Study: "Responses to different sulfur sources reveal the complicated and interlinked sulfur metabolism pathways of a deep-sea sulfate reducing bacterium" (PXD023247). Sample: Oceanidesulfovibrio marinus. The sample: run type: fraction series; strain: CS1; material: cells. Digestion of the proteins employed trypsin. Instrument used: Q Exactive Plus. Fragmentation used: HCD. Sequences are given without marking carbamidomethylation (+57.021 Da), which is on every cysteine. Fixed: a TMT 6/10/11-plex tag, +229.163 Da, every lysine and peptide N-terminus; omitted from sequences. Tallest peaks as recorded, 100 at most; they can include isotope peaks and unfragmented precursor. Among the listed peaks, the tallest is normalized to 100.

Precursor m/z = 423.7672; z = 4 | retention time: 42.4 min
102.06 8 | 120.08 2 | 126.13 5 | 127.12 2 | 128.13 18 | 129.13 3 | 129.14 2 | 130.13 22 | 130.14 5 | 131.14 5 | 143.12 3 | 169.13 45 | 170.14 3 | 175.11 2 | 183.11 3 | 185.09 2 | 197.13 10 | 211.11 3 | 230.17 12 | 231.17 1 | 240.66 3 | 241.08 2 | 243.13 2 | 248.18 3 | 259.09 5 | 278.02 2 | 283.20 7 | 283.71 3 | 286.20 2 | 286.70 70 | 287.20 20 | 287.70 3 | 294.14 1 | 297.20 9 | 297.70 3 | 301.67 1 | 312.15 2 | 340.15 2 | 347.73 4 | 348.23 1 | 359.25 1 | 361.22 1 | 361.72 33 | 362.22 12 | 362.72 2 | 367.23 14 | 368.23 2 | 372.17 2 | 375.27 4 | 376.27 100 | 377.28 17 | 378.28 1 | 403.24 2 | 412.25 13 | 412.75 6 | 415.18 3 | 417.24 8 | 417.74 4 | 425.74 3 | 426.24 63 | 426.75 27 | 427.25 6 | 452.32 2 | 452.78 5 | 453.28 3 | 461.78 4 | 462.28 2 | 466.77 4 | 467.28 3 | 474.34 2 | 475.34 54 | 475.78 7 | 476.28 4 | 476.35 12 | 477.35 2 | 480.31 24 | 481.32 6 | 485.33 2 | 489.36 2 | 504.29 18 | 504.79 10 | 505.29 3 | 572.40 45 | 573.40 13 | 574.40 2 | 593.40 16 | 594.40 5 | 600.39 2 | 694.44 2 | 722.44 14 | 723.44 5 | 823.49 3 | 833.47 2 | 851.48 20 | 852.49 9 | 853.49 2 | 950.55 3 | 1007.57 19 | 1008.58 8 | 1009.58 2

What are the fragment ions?
y1+ +K = 376.27, y2+ +V = 475.34, y3+ +P = 572.40, y3++ = 286.70, b1+ +H = 367.23, b2+ +L = 480.31, b2++ = 240.66, b3+ +L = 593.40, b3++ = 297.20, b4+ +E = 722.44, b4++ = 361.72, b5+ +E = 851.48, b5++ = 426.24, b6+ +V = 950.55, b6++ = 475.78, b7+ +G = 1007.57, b7++ = 504.29, y1-NH3+ = 359.25, b5-H2O+ = 833.47, b5-H2O++ = 417.24, b6-H2O++ = 466.77, a2+ = 452.32, a4+ = 694.44, a5+ = 823.49, internal PV-CO = 169.13, internal PV = 197.13, internal EE-H2O = 241.08, internal LE = 243.13, internal EE = 259.09, internal LEE = 372.17, internal EEVG = 415.18, immonium E = 102.06, cleaved tag = 230.17, reporter = 126.13, reporter = 127.12, reporter = 128.13, reporter = 129.13, reporter = 129.14, reporter = 130.13, reporter = 130.14, reporter = 131.14, internal PV-CO 13C = 170.14, cleaved tag 13C = 231.17, y3++ 13C = 287.20, y3++ 13C2 = 287.70, b3++ 13C = 297.70, b4++ 13C = 362.22, b4++ 13C2 = 362.72, b1+ 13C = 368.23, y1+ 13C = 377.28, y1+ 13C2 = 378.28, b5-H2O++ 13C = 417.74, b5++ 13C = 426.75, b5++ 13C2 = 427.25, b6-H2O++ 13C = 467.28, b6++ 13C = 476.28, y2+ 13C = 476.35, y2+ 13C2 = 477.35, b2+ 13C = 481.32, b7++ 13C = 504.79, b7++ 13C2 = 505.29, y3+ 13C = 573.40, y3+ 13C2 = 574.40, b3+ 13C = 594.40, b4+ 13C = 723.44, b5+ 13C = 852.49, b5+ 13C2 = 853.49, b7+ 13C = 1008.58, b7+ 13C2 = 1009.58

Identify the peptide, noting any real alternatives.
HLLEEVGIPVK (0.99)

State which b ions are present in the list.
b1, b2, b3, b4, b5, b6 and b7.

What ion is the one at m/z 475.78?
The signal at m/z 475.78 is annotated b6++: the first 6 residues (HLLEEV), charge 2+.